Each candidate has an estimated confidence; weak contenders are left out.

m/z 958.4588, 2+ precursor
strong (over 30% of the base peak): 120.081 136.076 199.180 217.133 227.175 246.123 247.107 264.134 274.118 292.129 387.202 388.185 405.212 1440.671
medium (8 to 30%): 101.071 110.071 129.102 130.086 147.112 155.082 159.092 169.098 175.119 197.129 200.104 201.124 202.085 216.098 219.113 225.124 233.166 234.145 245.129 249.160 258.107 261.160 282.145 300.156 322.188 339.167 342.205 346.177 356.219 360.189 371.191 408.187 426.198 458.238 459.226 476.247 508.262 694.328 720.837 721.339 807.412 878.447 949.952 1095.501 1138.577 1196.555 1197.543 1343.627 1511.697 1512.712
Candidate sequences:
- QYLAPFTGC[+57.0215]AIGEWFR (prob. 0.99)
Mods: carbamidomethylation on C9; Precursor mass error: -2.9 ppm; Protein: ATP synthase subunit alpha (DASC09_000490, A0AAV5QDC8); Neutral mass: 1914.903 Da
Fragment annotation: a2 at 264.134, b2 at 292.129, b3 at 405.212, b2-H2O at 274.118, immonium F at 120.081, y12 at 1440.671, b3-NH3 at 388.185, immonium Y at 136.076, b3-H2O at 387.202, PF-CO internal at 217.133, y5 at 694.328, b4-H2O at 458.238, y9 at 1095.501, a1 at 101.071, PF internal at 245.129, y1 at 175.119, y10 at 1196.555, y3 at 508.262, y13 isotope at 1512.712, immonium W at 159.092, AIGE internal at 371.191, b4-NH3 at 459.226, y12²⁺ isotope at 721.339, b4 at 476.247, y13 at 1511.697, b8 at 878.447, IGE internal at 300.156, y12²⁺ at 720.837, y6 at 807.412, PFT internal at 346.177, y2 at 322.188, y11 at 1343.627, AP internal at 169.098, precursor-NH3²⁺ at 949.952, IGE-H2O internal at 282.145

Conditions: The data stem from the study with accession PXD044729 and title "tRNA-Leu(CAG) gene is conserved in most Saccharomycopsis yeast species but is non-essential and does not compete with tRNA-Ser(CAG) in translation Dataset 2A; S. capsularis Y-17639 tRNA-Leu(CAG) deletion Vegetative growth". Sample organism: Saccharomycopsis capsularis. The peptides come from proteins digested with trypsin. These are HCD spectra acquired on Q Exactive.